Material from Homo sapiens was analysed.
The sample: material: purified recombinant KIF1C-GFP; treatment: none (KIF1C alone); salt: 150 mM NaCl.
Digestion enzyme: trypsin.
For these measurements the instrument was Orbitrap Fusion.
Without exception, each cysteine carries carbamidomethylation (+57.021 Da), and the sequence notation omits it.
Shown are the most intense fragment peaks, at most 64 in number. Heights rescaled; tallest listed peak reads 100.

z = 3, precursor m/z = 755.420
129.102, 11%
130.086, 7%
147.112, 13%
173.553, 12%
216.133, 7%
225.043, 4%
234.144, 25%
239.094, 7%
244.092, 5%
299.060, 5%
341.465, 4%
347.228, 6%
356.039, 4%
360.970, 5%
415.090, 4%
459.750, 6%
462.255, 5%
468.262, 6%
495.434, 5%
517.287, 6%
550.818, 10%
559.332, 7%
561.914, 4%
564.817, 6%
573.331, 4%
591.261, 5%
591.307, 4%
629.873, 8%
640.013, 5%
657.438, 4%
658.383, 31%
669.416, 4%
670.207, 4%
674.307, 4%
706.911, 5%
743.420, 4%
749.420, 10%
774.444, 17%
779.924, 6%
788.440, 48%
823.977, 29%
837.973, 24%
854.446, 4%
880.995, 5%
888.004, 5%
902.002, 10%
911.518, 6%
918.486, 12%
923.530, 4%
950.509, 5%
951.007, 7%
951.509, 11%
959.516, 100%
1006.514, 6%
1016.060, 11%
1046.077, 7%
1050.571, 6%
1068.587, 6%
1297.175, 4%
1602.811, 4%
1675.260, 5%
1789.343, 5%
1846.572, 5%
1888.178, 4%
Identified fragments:
147.112 → y1
234.144 → y2
347.228 → y3
462.255 → y4
1006.514 → y9
669.416 → b6
468.262 → b8++
573.331 → b10++
629.873 → b11++
658.383 → b12++
706.911 → b13++
788.440 → b14++
837.973 → b15++
902.002 → b16++
959.516 → b17++
1016.060 → b18++
129.102 → y1-H2O
130.086 → y1-NH3
216.133 → y2-H2O
918.486 → b8-NH3
459.750 → b8-NH3++
564.817 → b10-NH3++
779.924 → b14-NH3++
950.509 → b17-H2O++
951.007 → b17-NH3++
1050.571 → b19-H2O++
749.420 → p-H2O+++
244.092 → internal QD
951.509 → b17-NH3++ 13C
First choice: GSLRVREHPILGPYVQDLSK (prob. 0.99)
Modifications: none | Chemical formula: C101H166N30O29 | Species: Homo sapiens | Observed mass: 2263.238 Da | Order not fixed by the main ion series: G1-R6, E7-H8, P9-I10